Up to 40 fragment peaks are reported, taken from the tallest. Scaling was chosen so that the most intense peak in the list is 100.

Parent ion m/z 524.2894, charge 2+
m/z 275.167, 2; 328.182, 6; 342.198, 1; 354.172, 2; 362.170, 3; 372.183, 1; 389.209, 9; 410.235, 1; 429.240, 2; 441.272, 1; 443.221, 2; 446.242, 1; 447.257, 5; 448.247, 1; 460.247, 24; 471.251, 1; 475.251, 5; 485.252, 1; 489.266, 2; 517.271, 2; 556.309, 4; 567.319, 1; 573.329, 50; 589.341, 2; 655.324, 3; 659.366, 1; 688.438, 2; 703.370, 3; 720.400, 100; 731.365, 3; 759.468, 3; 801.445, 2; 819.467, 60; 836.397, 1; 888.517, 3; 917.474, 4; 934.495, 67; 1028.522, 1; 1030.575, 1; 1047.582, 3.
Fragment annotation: y3 = 275.17, y4 = 389.21, y5 = 460.25, y6 = 573.33, y7 = 720.40, y8 = 819.47, y8^2 = 410.24, y9 = 934.50, b3 = 328.18, b4 = 475.25, b6 = 659.37, y4-NH3 = 372.18, y5-NH3 = 443.22, y6-NH3 = 556.31, y7-NH3 = 703.37, y9-NH3 = 917.47, a4 = 447.26, internal-DVF = 362.17
Top candidate: IDVFIANAGK
Chance of being right: 99%
Mods: none
Formula: C48H78N12O14
Error: -11.3 ppm
Cleavages seen: 7 of 9
Measured neutral mass: 1046.564 Da

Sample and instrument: Material from Periconia digitata was analysed. Recorded for this sample: strain: Y3 (CNCM I-4278); material: mycelium. Digestion of the proteins employed trypsin. Measured on timsTOF Pro.